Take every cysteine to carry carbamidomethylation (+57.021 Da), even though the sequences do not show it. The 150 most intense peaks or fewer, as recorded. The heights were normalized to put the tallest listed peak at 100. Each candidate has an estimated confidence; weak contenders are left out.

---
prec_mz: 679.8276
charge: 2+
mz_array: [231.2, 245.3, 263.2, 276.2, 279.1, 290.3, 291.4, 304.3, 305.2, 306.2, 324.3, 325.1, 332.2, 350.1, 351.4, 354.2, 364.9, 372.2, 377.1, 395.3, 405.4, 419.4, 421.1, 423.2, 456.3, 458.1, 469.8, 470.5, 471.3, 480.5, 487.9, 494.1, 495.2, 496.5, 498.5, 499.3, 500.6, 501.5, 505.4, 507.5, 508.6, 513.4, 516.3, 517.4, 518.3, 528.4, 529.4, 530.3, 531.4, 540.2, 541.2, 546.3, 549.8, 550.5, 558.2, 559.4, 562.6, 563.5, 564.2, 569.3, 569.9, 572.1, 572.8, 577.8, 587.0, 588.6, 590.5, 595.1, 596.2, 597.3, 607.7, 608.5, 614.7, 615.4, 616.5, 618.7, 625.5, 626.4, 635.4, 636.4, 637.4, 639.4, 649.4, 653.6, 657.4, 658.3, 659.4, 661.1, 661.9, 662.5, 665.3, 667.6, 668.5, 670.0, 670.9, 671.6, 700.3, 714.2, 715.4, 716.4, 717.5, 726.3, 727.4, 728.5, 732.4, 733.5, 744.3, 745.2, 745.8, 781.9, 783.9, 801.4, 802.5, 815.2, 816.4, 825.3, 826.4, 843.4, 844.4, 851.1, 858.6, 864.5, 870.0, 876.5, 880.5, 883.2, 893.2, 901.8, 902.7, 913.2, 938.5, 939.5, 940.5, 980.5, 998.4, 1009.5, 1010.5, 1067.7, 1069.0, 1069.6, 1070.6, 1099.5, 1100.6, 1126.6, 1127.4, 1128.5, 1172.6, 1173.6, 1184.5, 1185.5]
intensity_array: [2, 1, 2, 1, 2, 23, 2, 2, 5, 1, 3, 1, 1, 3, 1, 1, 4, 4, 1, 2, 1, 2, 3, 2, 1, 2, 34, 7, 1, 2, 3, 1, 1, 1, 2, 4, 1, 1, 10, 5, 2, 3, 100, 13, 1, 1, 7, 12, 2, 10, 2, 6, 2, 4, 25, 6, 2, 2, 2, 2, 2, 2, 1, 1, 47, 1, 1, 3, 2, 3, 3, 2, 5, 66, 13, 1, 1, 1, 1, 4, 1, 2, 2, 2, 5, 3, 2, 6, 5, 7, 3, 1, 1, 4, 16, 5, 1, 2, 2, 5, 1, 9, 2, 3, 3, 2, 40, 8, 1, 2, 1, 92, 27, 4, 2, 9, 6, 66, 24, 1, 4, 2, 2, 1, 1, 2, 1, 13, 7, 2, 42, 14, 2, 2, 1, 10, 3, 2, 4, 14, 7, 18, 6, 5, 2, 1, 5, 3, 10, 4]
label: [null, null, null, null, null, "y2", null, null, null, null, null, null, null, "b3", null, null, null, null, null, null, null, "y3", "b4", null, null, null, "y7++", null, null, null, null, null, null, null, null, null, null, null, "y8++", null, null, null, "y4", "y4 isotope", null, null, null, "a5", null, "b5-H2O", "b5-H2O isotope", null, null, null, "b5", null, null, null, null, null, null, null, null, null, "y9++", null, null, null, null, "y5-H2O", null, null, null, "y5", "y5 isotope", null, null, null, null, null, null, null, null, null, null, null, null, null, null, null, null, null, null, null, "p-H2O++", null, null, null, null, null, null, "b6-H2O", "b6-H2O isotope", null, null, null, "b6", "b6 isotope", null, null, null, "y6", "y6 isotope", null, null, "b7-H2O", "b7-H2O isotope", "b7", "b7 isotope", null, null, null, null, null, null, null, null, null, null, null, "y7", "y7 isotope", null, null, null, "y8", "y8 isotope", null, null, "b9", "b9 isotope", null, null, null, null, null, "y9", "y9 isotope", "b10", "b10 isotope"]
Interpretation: SVYAHWVPEDR, secure, 99%
Modifications: none
Formula: C62H87N17O18
Precursor error: -0.6 ppm
Matched intensity: 72%
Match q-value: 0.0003
From protein: UDP-glucose 6-dehydrogenase 3 (UGD3, Q9AUV6)
Protein positions: 193-203
Order taken from the database: S1-V2

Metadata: Origin (species): Oryza sativa. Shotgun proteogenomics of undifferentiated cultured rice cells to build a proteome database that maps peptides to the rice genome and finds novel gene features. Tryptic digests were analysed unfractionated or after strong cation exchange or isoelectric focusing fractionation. The peptides come from proteins digested with trypsin. Measured on LTQ Orbitrap. Fragment masses are of low resolution, good to about 0.5 m/z.